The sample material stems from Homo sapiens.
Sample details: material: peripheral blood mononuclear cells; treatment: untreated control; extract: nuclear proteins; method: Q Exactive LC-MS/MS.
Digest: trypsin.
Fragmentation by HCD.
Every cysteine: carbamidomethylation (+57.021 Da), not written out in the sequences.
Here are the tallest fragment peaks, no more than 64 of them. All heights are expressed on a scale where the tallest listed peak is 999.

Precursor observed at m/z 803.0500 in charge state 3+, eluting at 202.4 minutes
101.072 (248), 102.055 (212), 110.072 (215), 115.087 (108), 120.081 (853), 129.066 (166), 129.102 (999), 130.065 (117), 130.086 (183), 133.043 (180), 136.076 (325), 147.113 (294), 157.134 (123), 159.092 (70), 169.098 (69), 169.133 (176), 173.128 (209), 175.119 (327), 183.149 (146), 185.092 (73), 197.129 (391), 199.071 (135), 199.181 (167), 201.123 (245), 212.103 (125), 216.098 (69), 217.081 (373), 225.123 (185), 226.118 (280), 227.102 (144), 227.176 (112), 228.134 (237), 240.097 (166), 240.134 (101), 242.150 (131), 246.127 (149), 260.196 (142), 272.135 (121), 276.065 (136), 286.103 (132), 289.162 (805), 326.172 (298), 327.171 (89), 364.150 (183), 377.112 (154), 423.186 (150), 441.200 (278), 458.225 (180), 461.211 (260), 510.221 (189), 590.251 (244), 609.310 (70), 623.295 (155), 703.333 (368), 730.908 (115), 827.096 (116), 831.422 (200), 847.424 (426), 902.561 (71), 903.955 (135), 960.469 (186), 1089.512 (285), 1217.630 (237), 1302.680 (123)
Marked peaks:
imm. Q: 101.072
imm. E: 102.055
imm. F: 120.081
imm. C(cam): 133.043
internal-IS-28: 173.128
y1: 175.119
a2: 197.129
internal-TD-18: 199.071
internal-IS: 201.123
internal-TD: 217.081
b2: 225.123
y2-17: 272.135
internal-DC: 276.065
y2: 289.162
b3: 326.172
internal-SEF: 364.150
internal-TDC: 377.112
b4-18: 423.186
b4: 441.200
y4: 461.211
y5: 590.251
y10(2+): 609.310
y6: 703.333
y7: 831.422
y14(2+): 847.424
y15(2+): 903.955
y8: 960.469
y9: 1089.512
y10: 1217.630
Proposed peptide: [Gln->pyro-Glu]-QLTDCISEFLKEEKLEGDNR
ID confidence: confident
PTMs: cyclisation to pyroglutamate on the N-terminus; Molecular formula: C102H163N27O38S; Intensity explained: 57%; Backbone bonds with an ion: 14 of 19; Stretches of unproven order: Q1-L2, S7-L10, G17-D18